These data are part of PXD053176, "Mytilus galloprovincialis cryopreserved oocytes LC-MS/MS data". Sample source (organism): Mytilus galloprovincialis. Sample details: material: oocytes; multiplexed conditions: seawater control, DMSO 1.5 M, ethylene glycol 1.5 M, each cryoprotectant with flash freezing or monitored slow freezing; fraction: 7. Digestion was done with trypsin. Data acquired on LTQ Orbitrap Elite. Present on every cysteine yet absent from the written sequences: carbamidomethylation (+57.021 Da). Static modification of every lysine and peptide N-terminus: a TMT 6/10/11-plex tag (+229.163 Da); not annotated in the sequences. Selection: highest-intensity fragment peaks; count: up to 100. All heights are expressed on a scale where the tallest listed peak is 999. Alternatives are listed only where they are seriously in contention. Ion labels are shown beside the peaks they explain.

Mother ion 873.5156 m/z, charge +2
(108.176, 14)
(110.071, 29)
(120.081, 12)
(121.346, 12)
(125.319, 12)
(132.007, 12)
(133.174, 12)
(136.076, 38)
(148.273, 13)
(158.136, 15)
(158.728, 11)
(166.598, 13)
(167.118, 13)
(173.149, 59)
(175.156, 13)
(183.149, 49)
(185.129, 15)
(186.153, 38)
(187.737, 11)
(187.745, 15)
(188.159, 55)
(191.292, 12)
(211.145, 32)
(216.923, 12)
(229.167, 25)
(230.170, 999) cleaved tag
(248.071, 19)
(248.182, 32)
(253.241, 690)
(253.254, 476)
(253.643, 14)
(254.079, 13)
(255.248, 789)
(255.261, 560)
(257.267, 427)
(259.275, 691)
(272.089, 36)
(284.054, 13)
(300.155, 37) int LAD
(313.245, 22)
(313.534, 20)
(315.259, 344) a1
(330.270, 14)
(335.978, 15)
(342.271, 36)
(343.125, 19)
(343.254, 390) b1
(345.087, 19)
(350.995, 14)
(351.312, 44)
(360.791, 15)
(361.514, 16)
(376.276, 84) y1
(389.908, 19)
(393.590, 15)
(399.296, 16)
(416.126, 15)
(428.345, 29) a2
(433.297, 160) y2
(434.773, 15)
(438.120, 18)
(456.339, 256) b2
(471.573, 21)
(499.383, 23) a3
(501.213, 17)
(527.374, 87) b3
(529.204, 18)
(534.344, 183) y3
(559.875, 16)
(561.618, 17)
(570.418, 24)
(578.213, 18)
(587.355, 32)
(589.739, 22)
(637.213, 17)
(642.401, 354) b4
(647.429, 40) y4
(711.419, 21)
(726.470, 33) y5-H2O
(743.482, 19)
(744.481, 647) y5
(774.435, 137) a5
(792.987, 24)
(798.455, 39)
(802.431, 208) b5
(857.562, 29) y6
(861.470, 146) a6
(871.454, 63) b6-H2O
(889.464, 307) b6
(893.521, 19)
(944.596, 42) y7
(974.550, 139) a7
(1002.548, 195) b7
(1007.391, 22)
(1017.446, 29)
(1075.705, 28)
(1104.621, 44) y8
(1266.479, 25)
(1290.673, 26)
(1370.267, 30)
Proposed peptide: ILADCSLPLTGK
Estimated confidence: near certain, 99%
Modifications: only the fixed ones; Elemental formula: C72[13C]8H138N16[15N]2O22S; Intensity explained: 49%; From protein: Succinyl-CoA:3-ketoacid-coenzyme A transferase (MGAL_10B079611, A0A8B6FUS2); Observed mass: 1745.017 Da; Order not shown by the fragments: none